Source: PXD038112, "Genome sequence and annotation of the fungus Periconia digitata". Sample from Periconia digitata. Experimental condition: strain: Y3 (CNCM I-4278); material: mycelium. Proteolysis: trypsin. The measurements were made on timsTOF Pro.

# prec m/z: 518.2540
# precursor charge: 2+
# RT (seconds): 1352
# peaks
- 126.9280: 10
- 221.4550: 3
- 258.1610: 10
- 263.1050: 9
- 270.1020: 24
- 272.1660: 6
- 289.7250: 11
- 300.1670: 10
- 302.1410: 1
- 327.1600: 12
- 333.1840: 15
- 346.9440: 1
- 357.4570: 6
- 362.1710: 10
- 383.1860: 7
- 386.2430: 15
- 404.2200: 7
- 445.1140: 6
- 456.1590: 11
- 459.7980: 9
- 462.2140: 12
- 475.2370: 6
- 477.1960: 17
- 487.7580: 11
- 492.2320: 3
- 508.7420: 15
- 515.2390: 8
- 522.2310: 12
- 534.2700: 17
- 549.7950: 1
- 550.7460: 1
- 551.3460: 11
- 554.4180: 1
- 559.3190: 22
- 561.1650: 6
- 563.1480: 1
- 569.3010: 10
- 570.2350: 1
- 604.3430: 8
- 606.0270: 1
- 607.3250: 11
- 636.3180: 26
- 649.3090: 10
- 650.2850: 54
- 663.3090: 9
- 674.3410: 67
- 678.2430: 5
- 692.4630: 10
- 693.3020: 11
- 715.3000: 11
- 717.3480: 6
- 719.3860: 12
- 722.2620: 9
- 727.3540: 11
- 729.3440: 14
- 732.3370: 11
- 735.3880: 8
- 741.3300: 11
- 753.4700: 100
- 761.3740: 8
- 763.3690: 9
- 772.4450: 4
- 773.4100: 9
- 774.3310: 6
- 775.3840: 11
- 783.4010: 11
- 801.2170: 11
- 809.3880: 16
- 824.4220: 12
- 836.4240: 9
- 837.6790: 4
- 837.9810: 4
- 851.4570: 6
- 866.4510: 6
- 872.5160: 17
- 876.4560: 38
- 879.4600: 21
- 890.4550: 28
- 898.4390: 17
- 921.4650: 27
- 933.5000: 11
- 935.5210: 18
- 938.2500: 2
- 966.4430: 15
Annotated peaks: 559.32 y5, 674.34 y6, 773.41 y7, 263.11 b2, 362.17 b3, 477.20 b4, 663.31 b6
Peptide: FDVDVSTPR (possible)
Observed mass: 1034.493 Da